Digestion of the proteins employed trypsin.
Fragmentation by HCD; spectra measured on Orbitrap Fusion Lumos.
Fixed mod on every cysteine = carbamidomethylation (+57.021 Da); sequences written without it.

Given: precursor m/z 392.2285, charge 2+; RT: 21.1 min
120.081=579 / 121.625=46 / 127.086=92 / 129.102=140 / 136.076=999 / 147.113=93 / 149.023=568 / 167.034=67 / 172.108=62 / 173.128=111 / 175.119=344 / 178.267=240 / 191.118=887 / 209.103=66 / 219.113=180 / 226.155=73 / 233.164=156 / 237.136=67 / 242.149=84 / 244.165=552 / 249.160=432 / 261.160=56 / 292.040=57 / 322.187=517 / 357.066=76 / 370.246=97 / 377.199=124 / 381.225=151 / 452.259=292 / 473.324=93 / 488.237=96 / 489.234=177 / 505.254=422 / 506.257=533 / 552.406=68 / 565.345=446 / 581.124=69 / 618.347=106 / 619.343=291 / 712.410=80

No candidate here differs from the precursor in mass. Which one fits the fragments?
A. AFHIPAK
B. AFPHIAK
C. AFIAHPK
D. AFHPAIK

AFIAHPK, option C.

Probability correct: 0.99
Peak assignments: 147.113 = y1 | 244.165 = y2 | 381.225 = y3 | 452.259 = y4 | 565.345 = y5 | 712.410 = y6 | 219.113 = b2 | 129.102 = y1-H2O | 226.155 = y2-H2O | 191.118 = a2 | 322.187 = IAH internal | 120.081 = immonium F